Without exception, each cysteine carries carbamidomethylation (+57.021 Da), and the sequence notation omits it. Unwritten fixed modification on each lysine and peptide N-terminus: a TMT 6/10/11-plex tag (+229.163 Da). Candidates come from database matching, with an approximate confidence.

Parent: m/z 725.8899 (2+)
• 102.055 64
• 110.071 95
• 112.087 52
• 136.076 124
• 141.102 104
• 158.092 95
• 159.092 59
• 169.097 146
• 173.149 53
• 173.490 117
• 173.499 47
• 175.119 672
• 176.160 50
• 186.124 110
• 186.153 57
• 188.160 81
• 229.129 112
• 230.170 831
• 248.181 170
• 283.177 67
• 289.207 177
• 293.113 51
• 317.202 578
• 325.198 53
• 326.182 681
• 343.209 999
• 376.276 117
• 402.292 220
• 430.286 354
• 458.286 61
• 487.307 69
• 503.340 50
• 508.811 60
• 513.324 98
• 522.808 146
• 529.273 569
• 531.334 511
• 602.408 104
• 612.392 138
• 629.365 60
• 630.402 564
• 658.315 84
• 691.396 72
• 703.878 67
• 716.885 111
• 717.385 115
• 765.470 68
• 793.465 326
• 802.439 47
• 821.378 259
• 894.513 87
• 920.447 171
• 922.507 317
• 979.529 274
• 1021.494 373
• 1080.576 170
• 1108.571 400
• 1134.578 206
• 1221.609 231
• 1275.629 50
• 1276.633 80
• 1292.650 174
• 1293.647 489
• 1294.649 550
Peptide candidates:
  SITVYEGEPAR [99%]
Molecular formula: C61[13C]4H104N15[15N]O21
Error: -1.0 ppm
Bonds covered: 9 of 10
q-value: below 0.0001
Measured neutral mass: 1449.765 Da
Order taken from the database: P9-A10
What each peak is:
102.055 → imm E
112.087 → imm R-NH3
136.076 → imm Y
141.102 → PA-CO internal
158.092 → y1-NH3
169.097 → PA internal
175.119 → y1
229.129 → y2-NH3
230.170 → tag ion
289.207 → a1
293.113 → YE internal
317.202 → b1
325.198 → y3-H2O
326.182 → y3-NH3
343.209 → y3
402.292 → a2
430.286 → b2
503.340 → a3
513.324 → b3-H2O
529.273 → y5
531.334 → b3
602.408 → a4
612.392 → b4-H2O
630.402 → b4
658.315 → y6
716.885 → parent-H2O++
717.385 → parent-H2O++ 13C
765.470 → a5
793.465 → b5
821.378 → y7
894.513 → a6
920.447 → y8
922.507 → b6
979.529 → b7
1021.494 → y9
1080.576 → a8
1108.571 → b8
1134.578 → y10

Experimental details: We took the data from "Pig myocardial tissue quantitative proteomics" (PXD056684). Species sampled: Sus scrofa domesticus. Conditions of this sample: strain: Large White; material: myocardial tissue. The protease here was trypsin. Setup: Orbitrap Fusion, HCD.